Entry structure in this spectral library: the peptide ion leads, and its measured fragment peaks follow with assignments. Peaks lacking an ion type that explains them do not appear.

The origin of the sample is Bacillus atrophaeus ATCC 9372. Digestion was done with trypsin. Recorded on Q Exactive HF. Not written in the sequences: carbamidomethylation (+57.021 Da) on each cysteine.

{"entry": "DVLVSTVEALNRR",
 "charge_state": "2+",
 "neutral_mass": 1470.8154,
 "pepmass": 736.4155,
 "mz": [157.133, 175.119, 185.128, 187.107, 215.102, 328.186, 427.255, 572.823, 612.358, 678.900, 714.401, 727.409, 727.905, 741.399, 758.431, 1028.549, 1045.577, 1144.638],
 "RelativeIntensity": [47.31, 31.56, 15.90, 24.73, 50.68, 66.14, 16.31, 12.68, 11.81, 100.00, 14.16, 28.21, 35.79, 15.46, 12.28, 44.41, 22.41, 12.11],
 "label": ["AL-CO internal", "y1", "AL internal", "a2", "b2", "b3", "b4", "y10^2", "y5-NH3", "y12^2", "b7", "parent-H2O^2", "parent-NH3^2", "y6-NH3", "y6", "y9-NH3", "y9", "y10"]}
Conf.: very strong, 99%

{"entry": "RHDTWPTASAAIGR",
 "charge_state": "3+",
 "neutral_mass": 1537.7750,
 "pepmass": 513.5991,
 "mz": [159.091, 171.112, 175.119, 181.097, 199.107, 345.222, 348.664, 409.193, 416.259, 422.237, 438.709, 487.297, 492.230, 510.241, 574.330, 645.367, 668.326, 696.320, 746.416, 825.458, 843.464],
 "RelativeIntensity": [55.81, 18.85, 27.05, 18.43, 14.12, 13.06, 14.90, 32.25, 38.99, 28.76, 21.78, 28.54, 15.12, 62.21, 69.04, 69.24, 39.40, 100.00, 52.88, 20.58, 43.97],
 "label": ["Imm-W", "IG internal", "y1", "PT-H2O internal", "PT internal", "y3", "b5^2", "b3", "y4", "y9^2", "b7-H2O^2", "y5", "b4-H2O", "b4", "y6", "y7", "a5", "b5", "y8", "y9-H2O", "y9"]}
Conf.: very strong, 99%

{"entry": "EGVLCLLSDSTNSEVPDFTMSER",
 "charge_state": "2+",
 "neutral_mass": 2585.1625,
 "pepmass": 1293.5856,
 "mz": [274.121, 286.138, 371.229, 381.210, 387.203, 391.190, 399.226, 522.233, 541.240, 559.246, 623.278, 644.340, 654.323, 672.335, 767.404, 770.349, 785.421, 982.426, 987.472, 1081.494, 1210.533, 1297.564, 1411.609, 1512.659, 1599.684, 1714.733, 1784.703, 1801.758, 1914.840],
 "RelativeIntensity": [5.23, 6.37, 3.12, 5.03, 7.70, 6.46, 2.87, 8.02, 6.54, 4.36, 9.82, 5.11, 6.11, 9.93, 4.53, 15.89, 7.76, 100.00, 4.01, 17.66, 3.48, 10.20, 8.70, 8.03, 12.19, 9.70, 4.32, 27.05, 12.16],
 "label": ["LC internal", "b3", "a4", "b4-H2O", "LCL internal", "y3", "b4", "y4", "b5-H2O", "b5", "y5", "a6", "b6-H2O", "b6", "b7-H2O", "y6", "b7", "y8", "b9", "y9", "y10", "y11", "y12", "y13", "y14", "y15", "y16-NH3", "y16", "y17"]}
Conf.: very strong, 99%

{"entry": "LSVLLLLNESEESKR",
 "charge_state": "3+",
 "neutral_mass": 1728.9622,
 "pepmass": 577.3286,
 "mz": [173.128, 175.118, 183.112, 185.164, 199.180, 201.123, 213.158, 227.175, 282.181, 300.192, 326.242, 340.259, 413.274, 489.724, 519.289, 546.267, 602.812, 659.352, 715.900, 735.358, 864.405, 961.415, 978.447, 1074.491, 1091.531, 1204.614],
 "RelativeIntensity": [37.60, 25.46, 18.76, 33.98, 71.55, 39.48, 20.55, 74.90, 67.40, 52.00, 24.69, 27.90, 28.57, 26.80, 17.84, 75.65, 71.90, 59.50, 52.75, 59.20, 52.65, 17.62, 100.00, 18.36, 98.85, 47.45],
 "label": ["a2", "y1", "b2-H2O", "VL-CO internal", "LL-CO internal", "b2", "VL internal", "LL internal", "b3-H2O", "b3", "VLL internal", "LLL internal", "b4", "y8^2", "y4", "y9^2", "y10^2", "y11^2", "y12^2", "y6", "y7", "y8-NH3", "y8", "y9-NH3", "y9", "y10"]}
Conf.: very strong, 99%

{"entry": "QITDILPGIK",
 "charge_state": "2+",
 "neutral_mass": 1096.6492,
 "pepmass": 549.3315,
 "mz": [84.044, 84.081, 86.097, 129.102, 130.086, 147.112, 214.154, 217.081, 326.168, 414.270, 527.352, 540.325, 540.825, 640.440, 755.458, 856.505],
 "RelativeIntensity": [9.31, 21.83, 100.00, 31.15, 9.96, 12.99, 18.49, 5.62, 4.55, 30.20, 7.42, 7.36, 8.12, 8.94, 6.55, 13.92],
 "label": ["Imm-Q-NH3", "Imm-K-NH3", "Imm-L/I", "y1-H2O", "y1-NH3", "y1", "a2", "TD internal", "b3-NH3", "y4", "y5", "parent-H2O^2", "parent-NH3^2", "y6", "y7", "y8"]}
Conf.: very strong, 99%

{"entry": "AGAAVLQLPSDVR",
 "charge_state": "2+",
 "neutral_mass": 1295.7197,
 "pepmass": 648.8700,
 "mz": [129.066, 175.118, 200.102, 271.141, 274.187, 284.196, 342.213, 370.206, 573.300, 686.381, 814.433, 927.527, 1026.592],
 "RelativeIntensity": [17.75, 35.52, 52.20, 63.23, 77.69, 32.30, 17.49, 27.64, 67.87, 44.26, 48.51, 100.00, 25.54],
 "label": ["b2", "y1", "b3", "b4", "y2", "AVL internal", "a5", "b5", "y5", "y6", "y7", "y8", "y9"]}
Conf.: very strong, 99%